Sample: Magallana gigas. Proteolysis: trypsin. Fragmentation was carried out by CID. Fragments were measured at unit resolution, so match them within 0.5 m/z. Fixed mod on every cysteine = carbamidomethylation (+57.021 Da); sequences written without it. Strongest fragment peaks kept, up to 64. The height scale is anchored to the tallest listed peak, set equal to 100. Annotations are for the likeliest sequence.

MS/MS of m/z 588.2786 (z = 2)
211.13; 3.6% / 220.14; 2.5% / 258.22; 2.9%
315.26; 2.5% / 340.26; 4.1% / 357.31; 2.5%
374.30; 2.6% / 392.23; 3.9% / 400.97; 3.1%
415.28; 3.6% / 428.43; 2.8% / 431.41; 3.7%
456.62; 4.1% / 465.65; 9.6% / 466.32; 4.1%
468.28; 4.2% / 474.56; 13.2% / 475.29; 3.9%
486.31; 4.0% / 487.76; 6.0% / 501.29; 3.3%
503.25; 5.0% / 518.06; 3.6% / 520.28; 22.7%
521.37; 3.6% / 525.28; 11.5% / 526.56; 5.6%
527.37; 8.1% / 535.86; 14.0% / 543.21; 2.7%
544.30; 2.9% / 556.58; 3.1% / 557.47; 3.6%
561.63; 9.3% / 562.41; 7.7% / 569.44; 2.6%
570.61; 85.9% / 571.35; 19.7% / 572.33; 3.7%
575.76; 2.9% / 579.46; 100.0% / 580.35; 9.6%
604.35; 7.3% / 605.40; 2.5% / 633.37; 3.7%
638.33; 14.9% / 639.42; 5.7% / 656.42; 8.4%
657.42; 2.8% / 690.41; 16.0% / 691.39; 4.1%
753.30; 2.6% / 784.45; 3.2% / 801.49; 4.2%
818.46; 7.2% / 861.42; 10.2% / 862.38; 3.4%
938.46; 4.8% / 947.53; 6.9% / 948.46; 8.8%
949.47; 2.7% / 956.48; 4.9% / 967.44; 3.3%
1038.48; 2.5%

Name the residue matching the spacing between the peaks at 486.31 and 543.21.
The observed gap, 56.90, agrees with the residue mass of glycine (G), 57.02.

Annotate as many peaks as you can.
211.13 is b2-H2O+, 220.14 is y2+, 340.26 is b3-H2O+, 392.23 is y4+, 468.28 is b4-H2O+, 474.56 is y9++, 486.31 is b4+, 503.25 is y5-NH3+, 520.28 is y5+, 521.37 is y5+ 13C, 525.28 is b5-H2O+, 535.86 is b10++, 543.21 is b5+, 579.46 is p-H2O++, 633.37 is y6+, 638.33 is b6-H2O+, 656.42 is b6+, 657.42 is b6+ 13C, 690.41 is y7+, 691.39 is y7+ 13C, 784.45 is b7+, 801.49 is y8-NH3+, 818.46 is y8+, 938.46 is b9-H2O+, 947.53 is y9+, 956.48 is b9+

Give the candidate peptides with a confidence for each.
{"EVEQGLKGDNS": "99%"}

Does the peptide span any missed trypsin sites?
It contains 1, located after K7.